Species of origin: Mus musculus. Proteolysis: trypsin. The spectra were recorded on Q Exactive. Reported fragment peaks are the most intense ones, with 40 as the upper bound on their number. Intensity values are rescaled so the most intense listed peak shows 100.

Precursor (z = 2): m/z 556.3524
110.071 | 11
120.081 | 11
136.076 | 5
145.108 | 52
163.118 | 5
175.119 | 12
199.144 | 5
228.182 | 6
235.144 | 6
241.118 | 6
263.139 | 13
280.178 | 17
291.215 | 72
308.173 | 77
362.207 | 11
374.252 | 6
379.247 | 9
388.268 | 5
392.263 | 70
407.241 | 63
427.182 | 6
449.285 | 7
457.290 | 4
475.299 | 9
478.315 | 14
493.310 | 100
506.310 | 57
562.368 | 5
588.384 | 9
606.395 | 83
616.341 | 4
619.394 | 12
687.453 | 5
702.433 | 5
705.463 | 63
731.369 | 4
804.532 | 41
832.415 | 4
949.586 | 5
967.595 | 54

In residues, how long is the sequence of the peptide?
Its length is 7 residues.

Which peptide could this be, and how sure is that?
[+144.1021]-YVVLTTK[+144.1021] (confidence 99%)

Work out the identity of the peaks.
291.215 y1 +K[+144.1021], 392.263 y2 +T, 493.310 y3 +T, 606.395 y4 +L, 705.463 y5 +V, 804.532 y6 +V, 308.173 b1 +[+144.1021]-Y, 407.241 b2 +V, 506.310 b3 +V, 619.394 b4 +L, 374.252 y2-H2O, 475.299 y3-H2O, 588.384 y4-H2O, 687.453 y5-H2O, 702.433 b5-H2O, 280.178 a1, 379.247 a2, 478.315 a3, 199.144 internal VV, 136.076 imm. Y, 145.108 whole tag

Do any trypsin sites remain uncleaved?
Count: 0.